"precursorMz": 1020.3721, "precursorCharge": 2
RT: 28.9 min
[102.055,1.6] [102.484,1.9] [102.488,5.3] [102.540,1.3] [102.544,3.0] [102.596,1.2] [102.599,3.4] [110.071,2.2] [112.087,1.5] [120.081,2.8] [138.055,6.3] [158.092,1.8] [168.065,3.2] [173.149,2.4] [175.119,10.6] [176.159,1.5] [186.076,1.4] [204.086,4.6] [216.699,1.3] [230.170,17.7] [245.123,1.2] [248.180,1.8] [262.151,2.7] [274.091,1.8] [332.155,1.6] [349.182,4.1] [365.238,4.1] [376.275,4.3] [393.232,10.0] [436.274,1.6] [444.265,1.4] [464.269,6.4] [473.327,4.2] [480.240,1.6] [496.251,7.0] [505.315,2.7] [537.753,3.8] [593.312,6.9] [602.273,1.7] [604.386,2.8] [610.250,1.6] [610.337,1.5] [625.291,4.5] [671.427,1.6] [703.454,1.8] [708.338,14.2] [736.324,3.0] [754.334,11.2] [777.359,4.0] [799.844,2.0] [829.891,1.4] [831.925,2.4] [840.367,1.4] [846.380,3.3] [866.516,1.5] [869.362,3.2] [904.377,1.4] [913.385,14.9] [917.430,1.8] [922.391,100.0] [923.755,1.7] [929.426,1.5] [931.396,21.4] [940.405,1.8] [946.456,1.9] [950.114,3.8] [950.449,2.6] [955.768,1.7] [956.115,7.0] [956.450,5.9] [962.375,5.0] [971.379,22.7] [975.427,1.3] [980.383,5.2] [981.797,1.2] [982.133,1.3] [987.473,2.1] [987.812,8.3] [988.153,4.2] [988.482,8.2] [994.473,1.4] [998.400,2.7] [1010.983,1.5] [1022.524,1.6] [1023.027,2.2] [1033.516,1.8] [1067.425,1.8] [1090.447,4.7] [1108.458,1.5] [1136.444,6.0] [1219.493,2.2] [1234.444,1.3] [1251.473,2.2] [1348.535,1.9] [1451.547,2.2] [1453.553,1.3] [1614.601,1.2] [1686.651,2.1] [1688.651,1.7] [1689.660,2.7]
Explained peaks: 175.119 y1 +R, 262.151 y2 +S, 349.182 y3 +S, 496.251 y4 +F, 625.291 y5 +E, 754.334 y6 +E, 869.362 y7 +D, 998.400 y8 +E, 393.232 b1 +[TMT6plex]-Y, 464.269 b2 +A, 593.312 b3 +E, 708.338 b4 +D, 158.092 y1-NH3, 245.123 y2-NH3, 332.155 y3-NH3, 736.324 y6-H2O, 980.383 y8-H2O, 1067.425 y9-H3PO4, 777.359 b5-H3PO4, 365.238 a1, 436.274 a2, 971.379 prec-H3PO4++, 102.055 E immonium, 112.087 R-NH3 immonium, 120.081 F immonium, 230.170 cleaved tag
Match: [TMT6plex]-YAEDS[Phospho]S[Phospho]EDEEFSSR (prob. 0.99)
Mods: a TMT 6/10/11-plex tag on the N-terminus, phosphorylation on S5 and phosphorylation on S6
Cleavages seen: 12 of 13
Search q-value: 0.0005
Protein match: Nipped-B-like protein A (nipbla, F5HSE3)
Protein's organism: Danio rerio
Measured neutral mass: 2038.730 Da
Stretches of unproven order: none

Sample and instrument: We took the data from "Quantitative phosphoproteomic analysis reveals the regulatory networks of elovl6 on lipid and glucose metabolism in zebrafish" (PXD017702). Species sampled: Danio rerio. Conditions of this sample: material: liver; extract: IMAC phosphopeptide enrichment; tmt mix: wild type and elovl6 knockout livers. The digest was prepared with trypsin. Instrument = Q Exactive Plus; fragmentation = HCD.